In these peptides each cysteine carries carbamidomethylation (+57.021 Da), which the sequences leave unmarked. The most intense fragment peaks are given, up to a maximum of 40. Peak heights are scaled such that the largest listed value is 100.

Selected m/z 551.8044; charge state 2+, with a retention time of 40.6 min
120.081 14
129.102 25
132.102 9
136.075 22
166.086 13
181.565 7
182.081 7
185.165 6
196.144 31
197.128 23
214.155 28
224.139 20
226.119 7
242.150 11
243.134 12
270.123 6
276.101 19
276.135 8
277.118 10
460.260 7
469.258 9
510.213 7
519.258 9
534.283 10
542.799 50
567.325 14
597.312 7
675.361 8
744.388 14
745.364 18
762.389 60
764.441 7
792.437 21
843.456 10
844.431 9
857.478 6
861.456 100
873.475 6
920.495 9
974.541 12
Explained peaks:
y1+ +F: 166.086
y4+ +PQQ: 519.258
y5+ +R: 675.361
y6+ +S: 762.389
y7+ +V: 861.456
y8+ +L: 974.541
b2+ +QL: 242.150
y2-H2O+: 276.135
y2-NH3+: 277.118
y6-NH3+: 745.364
y7-NH3+: 844.431
b2-H2O+: 224.139
b5-NH3+: 567.325
b7-NH3+: 792.437
b8-NH3+: 920.495
b8-H2O++: 460.260
a2+: 214.155
p-H2O++: 542.799
int. PQ: 226.119
immonium F: 120.081
Plausible peptides:
  QLVSRPQQF, probability 99%
Modifications: none; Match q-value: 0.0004; Source protein: Isocitrate dehydrogenase [NAD] subunit gamma, mitochondrial (IDH3G, P51553); Organism: Homo sapiens; Measured neutral mass: 1101.594 Da; Residues whose order the peaks leave open: P6-Q8

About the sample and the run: Species of origin: Homo sapiens. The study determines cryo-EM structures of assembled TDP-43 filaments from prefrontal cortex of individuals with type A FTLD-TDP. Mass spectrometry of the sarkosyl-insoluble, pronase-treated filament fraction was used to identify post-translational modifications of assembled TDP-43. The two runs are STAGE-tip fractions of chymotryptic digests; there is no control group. Digested with chymotrypsin. Instrument and fragmentation method: Orbitrap Eclipse, HCD.